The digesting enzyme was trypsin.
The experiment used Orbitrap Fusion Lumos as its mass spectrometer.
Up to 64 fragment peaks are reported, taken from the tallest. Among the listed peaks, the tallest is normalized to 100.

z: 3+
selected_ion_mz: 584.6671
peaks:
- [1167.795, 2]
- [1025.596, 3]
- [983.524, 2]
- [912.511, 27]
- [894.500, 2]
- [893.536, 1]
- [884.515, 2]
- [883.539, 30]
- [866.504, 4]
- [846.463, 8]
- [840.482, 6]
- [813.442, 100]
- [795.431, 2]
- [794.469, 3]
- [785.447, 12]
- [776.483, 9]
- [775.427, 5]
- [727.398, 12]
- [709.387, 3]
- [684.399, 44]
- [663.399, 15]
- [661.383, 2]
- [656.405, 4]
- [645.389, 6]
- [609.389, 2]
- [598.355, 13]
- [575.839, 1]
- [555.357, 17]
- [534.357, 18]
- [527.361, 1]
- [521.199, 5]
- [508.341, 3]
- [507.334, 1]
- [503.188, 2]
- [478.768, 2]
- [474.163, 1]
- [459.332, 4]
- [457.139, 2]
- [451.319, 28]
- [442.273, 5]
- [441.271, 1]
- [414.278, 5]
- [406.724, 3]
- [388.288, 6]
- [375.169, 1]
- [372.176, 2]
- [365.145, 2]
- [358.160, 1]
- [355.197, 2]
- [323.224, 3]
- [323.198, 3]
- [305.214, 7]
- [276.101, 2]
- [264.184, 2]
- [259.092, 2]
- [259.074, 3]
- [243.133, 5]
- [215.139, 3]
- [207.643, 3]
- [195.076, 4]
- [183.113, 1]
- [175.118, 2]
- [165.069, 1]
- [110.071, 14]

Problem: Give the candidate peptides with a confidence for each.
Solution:
- (+304.21)-HLEEVLEM(+15.99)K(+304.21) - 0.99

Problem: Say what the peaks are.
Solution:
ion	m/z
b4	813.44
b3	684.40
y1	451.32
b5	912.51
y2-CH4SO	534.36
b2	555.36
y3-CH4SO	663.40
H immonium	110.07
y2	598.36
y3	727.40
a4	785.45
y4-CH4SO	776.48
intact tag	305.21
y4	840.48
b1	442.27
a1	414.28
int. LE	243.13
a3	656.41
y3-H2O	709.39
int. LE-CO	215.14
b6	1025.60
b4-H2O	795.43
int. EE	259.09
a5	884.52
b5-H2O	894.50
int. LEE	372.18
y3-H2O 2+	355.20
a2	527.36
int. EEV	358.16

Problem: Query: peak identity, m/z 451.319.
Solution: Peak m/z 451.319 -> y1: the last residue (K), charge 1+.

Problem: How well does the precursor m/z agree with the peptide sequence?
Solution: The expected m/z is 584.6668, making the error +0.6 ppm.

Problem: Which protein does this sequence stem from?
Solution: ELKS/Rab6-interacting/CAST family member 1 (Erc1, Q99MI1), residues 923 to 931.

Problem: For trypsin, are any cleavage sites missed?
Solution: Zero missed sites.